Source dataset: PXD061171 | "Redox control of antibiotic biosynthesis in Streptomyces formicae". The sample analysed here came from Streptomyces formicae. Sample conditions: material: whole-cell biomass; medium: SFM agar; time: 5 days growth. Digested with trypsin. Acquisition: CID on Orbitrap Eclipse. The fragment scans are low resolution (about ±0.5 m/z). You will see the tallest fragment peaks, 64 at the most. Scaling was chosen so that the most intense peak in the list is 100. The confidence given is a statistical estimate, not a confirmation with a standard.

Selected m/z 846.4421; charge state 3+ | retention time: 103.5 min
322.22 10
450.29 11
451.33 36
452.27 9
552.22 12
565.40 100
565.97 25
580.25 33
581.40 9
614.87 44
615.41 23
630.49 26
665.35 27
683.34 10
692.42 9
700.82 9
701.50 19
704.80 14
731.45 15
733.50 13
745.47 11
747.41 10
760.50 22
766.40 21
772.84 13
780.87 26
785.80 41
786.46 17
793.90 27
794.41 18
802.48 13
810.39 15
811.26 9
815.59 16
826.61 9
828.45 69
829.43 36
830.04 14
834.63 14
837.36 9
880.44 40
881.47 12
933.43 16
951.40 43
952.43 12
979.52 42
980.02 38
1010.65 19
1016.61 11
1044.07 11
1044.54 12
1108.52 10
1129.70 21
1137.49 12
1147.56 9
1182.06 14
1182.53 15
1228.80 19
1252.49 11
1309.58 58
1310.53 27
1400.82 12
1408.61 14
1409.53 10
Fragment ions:
| m/z | ion |
|---|---|
| 565.40 | b8^2 |
| 1309.58 | y10 |
| 614.87 | b9^2 |
| 951.40 | y7 |
| 979.52 | b15^2 |
| 880.44 | y6 |
| 451.33 | y3 |
| 580.25 | y4 |
| 1310.53 | y10 isotope |
| 793.90 | b12^2 |
| 630.49 | b3 |
| 766.40 | y5 |
| 1129.70 | b8 |
| 701.50 | b4 |
| 1228.80 | b9 |
| 933.43 | y7-H2O |
| 815.59 | b5 |
| 1182.06 | b18^2 |
| 704.80 | y11^2 |
| 1408.61 | y11 |
| 1137.49 | y8 |
| 1400.82 | b11 |
| 881.47 | y6 isotope |
| 952.43 | y7 isotope |
| 1044.54 | b16^2 |
| 1252.49 | y9 |
| 1016.61 | b7 |
| 322.22 | y2 |
| 1108.52 | b17^2 |
| 1409.53 | y11 isotope |
| 452.27 | y3 isotope |
| 581.40 | y4 isotope |
Putative peptide: [TMTpro]-VLIANSNLVGDWANWEEFR [0.99]
Monoisotopic mass: 2536.3035 Da
Mass error: +0.4 ppm
Share of listed intensity explained: 56%
Backbone bonds with an ion: 15 of 18
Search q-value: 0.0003
Protein: Urocanate hydratase (hutU, A0A291Q9T0)
Location: 96-114
Protein's organism: Streptomyces formicae